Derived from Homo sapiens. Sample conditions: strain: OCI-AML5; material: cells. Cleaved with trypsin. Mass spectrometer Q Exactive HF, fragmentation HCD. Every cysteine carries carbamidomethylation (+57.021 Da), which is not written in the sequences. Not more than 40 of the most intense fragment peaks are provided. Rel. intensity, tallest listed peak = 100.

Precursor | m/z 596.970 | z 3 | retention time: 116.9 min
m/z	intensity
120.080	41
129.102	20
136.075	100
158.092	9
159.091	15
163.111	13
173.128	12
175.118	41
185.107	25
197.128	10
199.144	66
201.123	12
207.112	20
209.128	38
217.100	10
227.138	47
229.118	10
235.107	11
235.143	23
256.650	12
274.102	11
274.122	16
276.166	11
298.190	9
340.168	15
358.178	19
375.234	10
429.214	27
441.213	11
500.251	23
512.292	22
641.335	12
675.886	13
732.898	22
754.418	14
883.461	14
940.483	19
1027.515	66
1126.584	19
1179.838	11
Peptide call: [Delta:H(2)C(2)]-ISMAAYVSGELEHVTR, probability 90%
PTMs: an acetaldehyde adduct on the N-terminus | Calculated mass: 1787.8876 Da | Bond coverage: 14 of 15 | Protein match: ATP-dependent 6-phosphofructokinase, liver type (PFKL, P17858) | Position in protein: 756-771 | Species: Homo sapiens | Precursor neutral mass: 1787.888 Da
Peak assignments:
| m/z | ion |
|---|---|
| 136.075 | immonium Y |
| 158.092 | y1-NH3 |
| 173.128 | internal VT-CO |
| 175.118 | y1 |
| 199.144 | a2 |
| 201.123 | internal VT |
| 207.112 | internal AY-CO |
| 209.128 | b2-H2O |
| 227.138 | b2 |
| 235.107 | internal AY |
| 256.650 | y4 2+ |
| 274.102 | internal SGE |
| 274.122 | internal MAA |
| 276.166 | y2 |
| 340.168 | b3-H2O |
| 358.178 | b3 |
| 375.234 | y3 |
| 429.214 | b4 |
| 500.251 | b5 |
| 512.292 | y4 |
| 641.335 | y5 |
| 754.418 | y6 |
| 883.461 | y7 |
| 940.483 | y8 |
| 1027.515 | y9 |
| 1126.584 | y10 |